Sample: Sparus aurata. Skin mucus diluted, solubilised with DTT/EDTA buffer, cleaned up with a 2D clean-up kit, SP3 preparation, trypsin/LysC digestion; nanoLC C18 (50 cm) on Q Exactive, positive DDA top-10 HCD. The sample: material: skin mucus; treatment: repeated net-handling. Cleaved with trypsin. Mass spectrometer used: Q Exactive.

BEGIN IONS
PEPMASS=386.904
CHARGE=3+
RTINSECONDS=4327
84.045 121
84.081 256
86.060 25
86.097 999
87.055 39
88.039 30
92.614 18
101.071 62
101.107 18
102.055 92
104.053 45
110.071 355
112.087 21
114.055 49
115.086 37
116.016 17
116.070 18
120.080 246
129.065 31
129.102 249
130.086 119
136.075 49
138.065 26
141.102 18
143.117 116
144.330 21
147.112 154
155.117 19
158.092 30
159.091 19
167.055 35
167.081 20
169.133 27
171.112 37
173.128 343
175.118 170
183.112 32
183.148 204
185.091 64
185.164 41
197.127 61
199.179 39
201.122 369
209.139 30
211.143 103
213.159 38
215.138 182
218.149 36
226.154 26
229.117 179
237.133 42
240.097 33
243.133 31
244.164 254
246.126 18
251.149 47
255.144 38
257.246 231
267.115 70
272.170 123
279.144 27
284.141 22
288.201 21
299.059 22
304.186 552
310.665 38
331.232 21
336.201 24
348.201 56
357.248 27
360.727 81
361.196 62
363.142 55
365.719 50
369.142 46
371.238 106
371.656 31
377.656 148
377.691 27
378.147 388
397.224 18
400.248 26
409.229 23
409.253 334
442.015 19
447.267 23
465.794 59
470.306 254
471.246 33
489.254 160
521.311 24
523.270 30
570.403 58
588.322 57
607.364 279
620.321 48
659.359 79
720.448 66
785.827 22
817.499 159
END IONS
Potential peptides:
1. VEIPIHVVPR 99%
PTMs: none
Intensity explained: 54%
Cleavages seen: 8 of 9
Protein: BRCA1/BRCA2-containing complex subunit 3 (BRCC3, A0A671VMT1)
Location: 165-174
Protein's organism: Sparus aurata
Stretches of unproven order: V1-E2
Identified fragments:
- E-H2O immonium, 84.045
- L/I immonium, 86.097
- E immonium, 102.055
- H immonium, 110.071
- R-NH3 immonium, 112.087
- y1-NH3, 158.092
- int. VP-CO, 169.133
- y1, 175.118
- int. IP-CO, 183.148
- int. VP, 197.127
- a2, 201.122
- int. HV-CO, 209.139
- int. IP, 211.143
- int. EI-CO, 215.138
- b2, 229.117
- int. HV, 237.133
- int. EI, 243.133
- int. IH, 251.149
- y2-NH3, 255.144
- y2, 272.170
- y5++, 304.186
- int. HVV, 336.201
- int. PIH, 348.201
- y6++, 360.727
- y3, 371.238
- y7++, 409.253
- int. PIHV, 447.267
- y8++, 465.794
- y4, 470.306
- y9-H2O++, 521.311
- y5, 607.364
- y6, 720.448
- y7, 817.499